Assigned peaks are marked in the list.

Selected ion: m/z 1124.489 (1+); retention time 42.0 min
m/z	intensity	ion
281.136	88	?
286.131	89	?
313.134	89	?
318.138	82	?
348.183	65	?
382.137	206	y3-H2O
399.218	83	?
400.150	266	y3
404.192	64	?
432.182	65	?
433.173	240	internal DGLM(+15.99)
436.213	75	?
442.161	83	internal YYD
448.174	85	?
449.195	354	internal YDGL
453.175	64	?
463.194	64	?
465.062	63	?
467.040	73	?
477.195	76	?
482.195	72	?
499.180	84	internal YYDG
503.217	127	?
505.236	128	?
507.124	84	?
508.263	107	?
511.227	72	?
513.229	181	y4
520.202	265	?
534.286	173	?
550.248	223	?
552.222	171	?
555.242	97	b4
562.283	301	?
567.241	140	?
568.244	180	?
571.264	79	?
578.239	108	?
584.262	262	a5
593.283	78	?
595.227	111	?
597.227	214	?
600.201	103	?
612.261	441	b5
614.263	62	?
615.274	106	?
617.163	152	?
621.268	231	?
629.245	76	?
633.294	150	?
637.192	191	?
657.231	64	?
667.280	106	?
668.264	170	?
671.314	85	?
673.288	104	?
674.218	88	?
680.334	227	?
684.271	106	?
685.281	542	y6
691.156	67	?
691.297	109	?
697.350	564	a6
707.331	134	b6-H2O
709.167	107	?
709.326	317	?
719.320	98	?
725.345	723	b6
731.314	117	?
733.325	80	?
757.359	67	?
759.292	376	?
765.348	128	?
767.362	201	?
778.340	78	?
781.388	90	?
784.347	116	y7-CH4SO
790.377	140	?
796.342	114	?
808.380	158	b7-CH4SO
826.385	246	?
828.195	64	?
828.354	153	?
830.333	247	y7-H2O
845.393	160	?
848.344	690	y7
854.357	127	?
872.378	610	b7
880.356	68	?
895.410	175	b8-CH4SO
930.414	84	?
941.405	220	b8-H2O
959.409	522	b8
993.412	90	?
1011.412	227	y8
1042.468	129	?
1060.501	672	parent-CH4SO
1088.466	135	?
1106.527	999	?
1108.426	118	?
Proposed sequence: IYYDGLM(+15.99)SF
Match confidence: very strong
Competing matches: none in contention
PTMs: oxidation on M7 | Elemental formula: C53H73N9O16S | Monoisotopic mass: 1123.4896 Da | Backbone bonds with an ion: 8 of 8 | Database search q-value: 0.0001 | Source protein: Aquaporin-9 (AQP9, O43315) | Precursor neutral mass: 1123.482 Da | Order taken from the database: none

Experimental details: Sample from Homo sapiens. Recorded for this sample: material: pleural effusion cells; clinical group: epithelioid malignant pleural mesothelioma; extract: HLA class I peptides (W6/32 immunoprecipitation). Measurement was carried out with no protease digestion. The instrument was Bruker Daltonics timsTOF series.